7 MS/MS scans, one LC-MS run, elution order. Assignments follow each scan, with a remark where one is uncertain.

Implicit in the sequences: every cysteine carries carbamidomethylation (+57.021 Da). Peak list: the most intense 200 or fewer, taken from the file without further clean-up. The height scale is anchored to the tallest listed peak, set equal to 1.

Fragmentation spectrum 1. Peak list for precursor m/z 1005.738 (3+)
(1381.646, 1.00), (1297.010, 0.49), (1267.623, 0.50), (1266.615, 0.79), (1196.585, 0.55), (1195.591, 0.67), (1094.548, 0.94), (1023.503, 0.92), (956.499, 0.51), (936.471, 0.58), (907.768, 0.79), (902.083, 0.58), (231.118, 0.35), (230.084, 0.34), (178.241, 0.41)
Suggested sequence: LSRHS[+79.9663]DS[+79.9663]GSDS[+79.9663]KHDATASSSTTAAATAR
P(correct): 0.10
Could also be: LS[+79.9663]RHS[+79.9663]DSGSDS[+79.9663]KHDATASSSTTAAATAR 0.10; LS[+79.9663]RHSDS[+79.9663]GSDS[+79.9663]KHDATASSSTTAAATAR 0.10; LS[+79.9663]RHS[+79.9663]DSGS[+79.9663]DSKHDATASSSTTAAATAR 0.10
Precursor neutral mass: 3014.192 Da
Fragment annotation for the leading candidate:
1381.646,y15
1094.548,y12
1023.503,y11
1266.615,y14
1195.591,y13
936.471,y10
1196.585,y13 isotope
1267.623,y14 isotope

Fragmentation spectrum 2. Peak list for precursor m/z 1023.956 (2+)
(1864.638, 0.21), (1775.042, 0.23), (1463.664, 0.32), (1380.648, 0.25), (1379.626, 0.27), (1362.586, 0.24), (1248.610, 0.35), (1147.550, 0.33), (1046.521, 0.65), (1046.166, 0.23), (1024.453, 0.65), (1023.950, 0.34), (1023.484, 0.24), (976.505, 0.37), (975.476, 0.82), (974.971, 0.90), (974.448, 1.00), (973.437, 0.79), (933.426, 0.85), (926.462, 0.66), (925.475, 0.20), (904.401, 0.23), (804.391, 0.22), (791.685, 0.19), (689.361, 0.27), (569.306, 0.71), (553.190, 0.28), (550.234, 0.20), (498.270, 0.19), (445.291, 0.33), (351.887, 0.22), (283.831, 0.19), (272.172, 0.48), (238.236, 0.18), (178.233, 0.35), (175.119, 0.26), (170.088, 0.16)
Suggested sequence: STQSGSERAS[+79.9663]PPPDAPEPR as its M+1 isotope
P(correct): 0.60
Could also be: S[+79.9663]TQSGSERASPPPDAPEPR as its M+1 isotope 0.15; STQS[+79.9663]GSERASPPPDAPEPR as its M+1 isotope 0.05; ST[+79.9663]QSGSERASPPPDAPEPR as its M+1 isotope 0.05
Protein's organism: Mus musculus
Precursor neutral mass: 2045.897 Da (M+1 peak)
Fragment annotation for the leading candidate:
974.448,p-98^2
973.437,b10-98
569.306,y5
272.172,y2
1379.626,b14-98
175.119,y1
1362.586,b13
904.401,b9
498.270,y4

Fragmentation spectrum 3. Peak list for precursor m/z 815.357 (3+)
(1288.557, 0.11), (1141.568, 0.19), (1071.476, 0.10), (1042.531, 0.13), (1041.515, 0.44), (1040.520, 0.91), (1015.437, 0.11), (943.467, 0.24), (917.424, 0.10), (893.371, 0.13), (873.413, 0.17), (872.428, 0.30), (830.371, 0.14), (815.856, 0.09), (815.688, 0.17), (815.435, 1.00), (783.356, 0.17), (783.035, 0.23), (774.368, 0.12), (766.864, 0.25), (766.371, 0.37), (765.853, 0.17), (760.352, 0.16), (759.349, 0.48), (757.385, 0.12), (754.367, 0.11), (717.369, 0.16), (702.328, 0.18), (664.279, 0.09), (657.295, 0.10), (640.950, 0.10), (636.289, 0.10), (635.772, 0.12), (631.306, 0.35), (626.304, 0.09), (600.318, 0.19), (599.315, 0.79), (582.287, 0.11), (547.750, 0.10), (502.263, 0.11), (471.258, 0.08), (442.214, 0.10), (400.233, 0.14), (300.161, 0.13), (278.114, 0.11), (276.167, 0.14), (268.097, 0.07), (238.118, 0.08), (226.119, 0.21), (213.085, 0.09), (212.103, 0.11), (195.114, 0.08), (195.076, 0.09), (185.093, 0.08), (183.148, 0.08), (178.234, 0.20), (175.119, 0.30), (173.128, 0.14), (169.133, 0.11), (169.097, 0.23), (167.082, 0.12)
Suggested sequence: SSPVNN[+0.9840]HSSPSQT[+79.9663]PALCPPETR
P(correct): 0.30
Could also be: SSPVN[+0.9840]NHSSPSQT[+79.9663]PALCPPETR 0.30; SSPVNNHSS[+79.9663]PSQTPALCPPETR as its M+1 isotope 0.10; SS[+79.9663]PVNNHSSPSQTPALCPPETR as its M+1 isotope 0.05
Precursor neutral mass: 2443.049 Da
Fragment annotation for the leading candidate:
1040.520,y9
599.315,y5
759.349,y6
1041.515,y9 isotope
175.119,y1
872.428,y7
943.467,y8
600.318,y5 isotope
760.352,y6 isotope
276.167,y2
893.371,b9-18
300.161,y5^2
582.287,y5-17
502.263,y4
442.214,int PALC

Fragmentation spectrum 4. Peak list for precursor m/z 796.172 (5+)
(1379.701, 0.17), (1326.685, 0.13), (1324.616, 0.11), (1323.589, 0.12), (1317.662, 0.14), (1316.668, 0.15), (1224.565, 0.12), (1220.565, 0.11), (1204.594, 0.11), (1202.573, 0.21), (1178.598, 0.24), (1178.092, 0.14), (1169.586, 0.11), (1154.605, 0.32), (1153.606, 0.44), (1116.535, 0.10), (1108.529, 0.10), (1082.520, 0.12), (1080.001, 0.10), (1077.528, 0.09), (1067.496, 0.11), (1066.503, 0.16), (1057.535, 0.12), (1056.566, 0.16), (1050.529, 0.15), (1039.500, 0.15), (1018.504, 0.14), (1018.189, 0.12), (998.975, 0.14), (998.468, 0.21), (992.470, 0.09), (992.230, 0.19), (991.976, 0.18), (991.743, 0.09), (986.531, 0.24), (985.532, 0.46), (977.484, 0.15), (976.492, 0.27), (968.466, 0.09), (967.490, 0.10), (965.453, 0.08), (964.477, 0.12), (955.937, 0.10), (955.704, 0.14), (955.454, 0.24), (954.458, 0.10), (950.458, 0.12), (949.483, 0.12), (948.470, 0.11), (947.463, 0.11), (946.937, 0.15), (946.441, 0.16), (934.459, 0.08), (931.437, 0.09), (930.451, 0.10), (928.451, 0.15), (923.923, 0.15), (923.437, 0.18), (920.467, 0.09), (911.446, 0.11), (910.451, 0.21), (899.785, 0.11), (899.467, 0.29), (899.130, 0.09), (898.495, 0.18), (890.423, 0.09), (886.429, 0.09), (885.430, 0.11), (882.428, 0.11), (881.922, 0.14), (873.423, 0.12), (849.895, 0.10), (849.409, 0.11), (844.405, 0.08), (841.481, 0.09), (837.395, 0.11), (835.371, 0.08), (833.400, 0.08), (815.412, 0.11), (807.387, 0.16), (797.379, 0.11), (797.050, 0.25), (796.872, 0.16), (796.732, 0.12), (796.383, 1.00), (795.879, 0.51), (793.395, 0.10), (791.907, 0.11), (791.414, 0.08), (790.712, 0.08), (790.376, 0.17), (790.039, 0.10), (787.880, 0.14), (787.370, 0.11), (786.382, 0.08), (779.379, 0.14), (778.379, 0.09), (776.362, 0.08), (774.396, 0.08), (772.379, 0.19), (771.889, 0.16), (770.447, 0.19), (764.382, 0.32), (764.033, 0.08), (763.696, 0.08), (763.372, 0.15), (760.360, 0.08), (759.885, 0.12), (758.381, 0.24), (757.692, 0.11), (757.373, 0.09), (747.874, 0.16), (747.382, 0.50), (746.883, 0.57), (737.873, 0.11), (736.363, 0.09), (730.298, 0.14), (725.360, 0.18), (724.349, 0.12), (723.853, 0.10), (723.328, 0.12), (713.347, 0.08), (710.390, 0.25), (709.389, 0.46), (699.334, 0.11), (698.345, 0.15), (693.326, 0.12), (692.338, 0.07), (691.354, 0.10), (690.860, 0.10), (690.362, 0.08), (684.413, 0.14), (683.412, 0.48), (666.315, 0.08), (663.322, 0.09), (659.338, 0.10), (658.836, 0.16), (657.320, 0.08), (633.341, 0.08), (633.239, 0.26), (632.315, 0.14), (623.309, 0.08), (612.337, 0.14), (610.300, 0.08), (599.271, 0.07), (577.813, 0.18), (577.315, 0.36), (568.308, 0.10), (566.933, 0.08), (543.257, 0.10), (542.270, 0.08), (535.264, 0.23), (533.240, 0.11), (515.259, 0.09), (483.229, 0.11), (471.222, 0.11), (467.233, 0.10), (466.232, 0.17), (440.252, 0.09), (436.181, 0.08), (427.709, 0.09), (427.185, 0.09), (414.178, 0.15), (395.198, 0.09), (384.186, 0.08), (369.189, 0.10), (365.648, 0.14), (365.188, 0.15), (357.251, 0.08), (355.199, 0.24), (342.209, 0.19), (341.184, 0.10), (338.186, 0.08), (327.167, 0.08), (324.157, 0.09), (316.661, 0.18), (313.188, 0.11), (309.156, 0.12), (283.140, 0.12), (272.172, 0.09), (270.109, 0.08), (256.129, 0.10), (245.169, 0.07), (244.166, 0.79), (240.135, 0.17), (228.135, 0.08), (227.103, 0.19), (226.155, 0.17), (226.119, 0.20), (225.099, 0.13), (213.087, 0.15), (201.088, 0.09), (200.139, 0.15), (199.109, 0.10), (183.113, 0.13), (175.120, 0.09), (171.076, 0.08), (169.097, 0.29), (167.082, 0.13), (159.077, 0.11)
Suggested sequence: GNKS[+79.9663]PS[+79.9663]PPPDGSPAATPEIRVN[+0.9840]HEPEPASGASPGATIPK as its M+1 isotope
P(correct): 0.70
Could also be: GNKS[+79.9663]PS[+79.9663]PPPDGSPAATPEIRVNHEPEPASGASPGATIPK as its M+2 isotope 0.15
Protein's organism: Mus musculus
Precursor neutral mass: 3975.824 Da (M+1 peak)
Fragment annotation for the leading candidate:
244.166,y2
683.412,y7
985.532,y11
1153.606,y13
577.315,y13^2
1154.605,y13 isotope
899.467,y27^3 isotope
633.239,b6-98
986.531,y11 isotope
1178.598,y23^2 isotope
226.119,int PGA
770.447,y8
342.209,y7^2
577.813,y13^2 isotope
898.495,y10
466.232,b5-98
226.155,y2-18
240.135,int PAA
1379.701,y15
1056.566,y12
414.178,b8-98^2
730.298,b7-98
684.413,y7 isotope
1178.092,y23^2
365.648,b7-98^2
283.140,b3-17
1082.520,y33^3
471.222,int PASGAS
1169.586,y23-17^2
369.189,b4-98
341.184,int PAAT
930.451,y19^2
256.129,int SPA
690.860,y15^2 isotope
467.233,b5-98 isotope
568.308,y13-18^2
841.481,y9
324.157,int PEP
440.252,int PGATI
272.172,a3
899.130,y27^3
357.251,y3
327.167,int SPAA
690.362,y15^2
776.362,p-98^5
270.109,int PDG
384.186,int PASGA
245.169,y2 isotope

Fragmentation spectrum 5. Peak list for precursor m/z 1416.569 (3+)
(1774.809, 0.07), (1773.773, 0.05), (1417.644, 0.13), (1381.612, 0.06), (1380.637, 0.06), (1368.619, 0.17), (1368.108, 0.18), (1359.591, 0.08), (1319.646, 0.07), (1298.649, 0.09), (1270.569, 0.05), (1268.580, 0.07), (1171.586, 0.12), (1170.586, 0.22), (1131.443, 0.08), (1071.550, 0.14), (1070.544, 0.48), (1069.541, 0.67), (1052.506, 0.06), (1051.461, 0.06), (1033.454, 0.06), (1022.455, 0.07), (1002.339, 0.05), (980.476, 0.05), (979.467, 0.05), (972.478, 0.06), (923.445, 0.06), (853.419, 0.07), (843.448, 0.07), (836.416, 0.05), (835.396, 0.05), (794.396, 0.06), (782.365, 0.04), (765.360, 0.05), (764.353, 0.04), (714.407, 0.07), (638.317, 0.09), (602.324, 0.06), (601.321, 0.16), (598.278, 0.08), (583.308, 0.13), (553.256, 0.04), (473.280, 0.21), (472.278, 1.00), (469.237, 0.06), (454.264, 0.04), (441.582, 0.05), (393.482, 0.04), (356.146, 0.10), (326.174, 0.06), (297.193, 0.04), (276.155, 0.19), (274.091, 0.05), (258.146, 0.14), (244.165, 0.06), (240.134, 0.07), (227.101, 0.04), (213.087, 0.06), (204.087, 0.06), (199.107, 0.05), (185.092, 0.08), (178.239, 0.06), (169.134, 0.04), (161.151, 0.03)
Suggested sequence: ETEVS[+79.9663]KGS[+79.9663]AES[+79.9663]PDEGITTTEGEGECEQTPEELEPVEK
P(correct): 0.10
Could also be: ET[+79.9663]EVS[+79.9663]KGSAES[+79.9663]PDEGITTTEGEGECEQTPEELEPVEK 0.10; ET[+79.9663]EVSKGS[+79.9663]AES[+79.9663]PDEGITTTEGEGECEQTPEELEPVEK 0.05; ETEVS[+79.9663]KGSAES[+79.9663]PDEGIT[+79.9663]TTEGEGECEQTPEELEPVEK 0.05
Precursor neutral mass: 4246.685 Da
Fragment annotation for the leading candidate:
472.278,y4
1069.541,y9
1070.544,y9 isotope
1170.586,y10
473.280,y4 isotope
276.155,y2
601.321,y5
258.146,y2-18
1071.550,y9 2nd isotope
583.308,y5-18
1171.586,y10 isotope
356.146,int PEE
1298.649,y11
714.407,y6
843.448,y7
1052.506,y9-17
213.087,b2-18
972.478,y8
602.324,y5 isotope
326.174,int EPV
1773.773,y15
199.107,int TP
454.264,y4-18
227.101,int PE

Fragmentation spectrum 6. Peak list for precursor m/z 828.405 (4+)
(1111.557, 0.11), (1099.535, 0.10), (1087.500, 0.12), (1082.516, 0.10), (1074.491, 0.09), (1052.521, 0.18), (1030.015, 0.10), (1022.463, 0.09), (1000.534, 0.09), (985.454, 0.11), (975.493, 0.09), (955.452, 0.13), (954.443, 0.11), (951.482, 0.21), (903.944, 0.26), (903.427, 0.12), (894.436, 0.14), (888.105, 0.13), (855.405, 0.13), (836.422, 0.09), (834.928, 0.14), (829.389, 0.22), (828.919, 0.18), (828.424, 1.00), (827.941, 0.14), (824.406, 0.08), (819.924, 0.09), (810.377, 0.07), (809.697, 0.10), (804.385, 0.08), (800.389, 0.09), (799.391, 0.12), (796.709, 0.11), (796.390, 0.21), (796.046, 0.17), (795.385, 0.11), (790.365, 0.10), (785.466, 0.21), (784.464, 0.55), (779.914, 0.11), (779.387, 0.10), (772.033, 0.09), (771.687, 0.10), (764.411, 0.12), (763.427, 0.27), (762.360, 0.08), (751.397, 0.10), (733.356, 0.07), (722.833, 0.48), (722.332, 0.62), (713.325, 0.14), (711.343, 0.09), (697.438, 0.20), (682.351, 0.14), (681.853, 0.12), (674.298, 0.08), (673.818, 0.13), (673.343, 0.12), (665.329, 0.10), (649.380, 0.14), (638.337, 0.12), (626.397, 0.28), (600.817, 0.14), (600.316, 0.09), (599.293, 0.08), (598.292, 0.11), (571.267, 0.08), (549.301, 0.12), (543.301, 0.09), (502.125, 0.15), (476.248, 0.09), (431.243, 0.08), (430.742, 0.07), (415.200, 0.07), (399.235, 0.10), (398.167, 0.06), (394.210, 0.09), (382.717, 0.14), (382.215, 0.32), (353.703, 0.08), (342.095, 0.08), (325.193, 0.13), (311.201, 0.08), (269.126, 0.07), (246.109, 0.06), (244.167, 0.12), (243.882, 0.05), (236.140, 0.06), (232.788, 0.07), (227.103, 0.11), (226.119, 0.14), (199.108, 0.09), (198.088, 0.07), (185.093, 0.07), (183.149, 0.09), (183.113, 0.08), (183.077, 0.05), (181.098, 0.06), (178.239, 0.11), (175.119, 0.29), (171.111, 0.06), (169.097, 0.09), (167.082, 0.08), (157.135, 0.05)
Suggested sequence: RLEIHGGPPQNYISSHTS[+79.9663]EENVSAGPAILR as its M+1 isotope
P(correct): 0.25
Could also be: RLEIHGGPPQNYISS[+79.9663]HTSEENVSAGPAILR as its M+1 isotope 0.25; RLEIHGGPPQNYIS[+79.9663]SHTSEENVSAGPAILR as its M+1 isotope 0.20; RLEIHGGPPQNYISSHT[+79.9663]SEENVSAGPAILR as its M+1 isotope 0.15
Protein's organism: Mus musculus
Precursor neutral mass: 3309.591 Da (M+1 peak)
Fragment annotation for the leading candidate:
784.464,y8
382.215,b7^2
175.119,y1
626.397,y6
763.427,b7
785.466,y8 isotope
697.438,y7
226.119,int AGP
382.717,b7^2 isotope
682.351,b12^2 isotope
600.817,b11^2 isotope
649.380,b5
325.193,b5^2
673.343,b12-17^2
681.853,b12^2
771.687,b20^3
399.235,b3
809.697,b21^3
600.316,b11^2
543.301,b10^2
762.360,y14^2
353.703,b6^2
431.243,b8^2 isotope
430.742,b8^2
236.140,b6^3

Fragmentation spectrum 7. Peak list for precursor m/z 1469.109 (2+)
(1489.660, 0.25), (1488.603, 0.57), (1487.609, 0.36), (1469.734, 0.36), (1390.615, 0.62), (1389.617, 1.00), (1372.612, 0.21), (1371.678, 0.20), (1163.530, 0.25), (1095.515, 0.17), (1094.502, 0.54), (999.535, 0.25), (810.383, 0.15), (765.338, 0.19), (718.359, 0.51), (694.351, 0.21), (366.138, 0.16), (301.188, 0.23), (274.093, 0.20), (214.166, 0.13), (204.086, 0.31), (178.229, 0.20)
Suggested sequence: SSSFQDLYCMMVPES[+79.9663]PTSDYTEGPK as its M+1 isotope
P(correct): 0.90
Protein's organism: Mus musculus
Precursor neutral mass: 2936.203 Da (M+1 peak)
Order not shown by the fragments: S1-L7, Y8-V12, P13-S15, P16-D19, Y20-E22, G23-K25
Fragment annotation:
1389.617,y13-98
1390.615,y13-98 isotope
1488.603,y13 isotope
1094.502,y10
1487.609,y13
1163.530,y11-98
301.188,y3
694.351,y6
765.338,b7
810.383,y15-98^2

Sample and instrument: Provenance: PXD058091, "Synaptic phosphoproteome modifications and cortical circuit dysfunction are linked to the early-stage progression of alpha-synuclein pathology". The sample under study is from Mus musculus. Sample details: strain: C57; material: sensorimotor cortex homogenate; treatment: monomeric alpha-synuclein (control); time: 3 months post-injection; extract: phosphopeptide enrichment (PolyMAC). Protein digestion was performed with trypsin. Spectra were acquired by HCD fragmentation; the instrument was Orbitrap Fusion Lumos.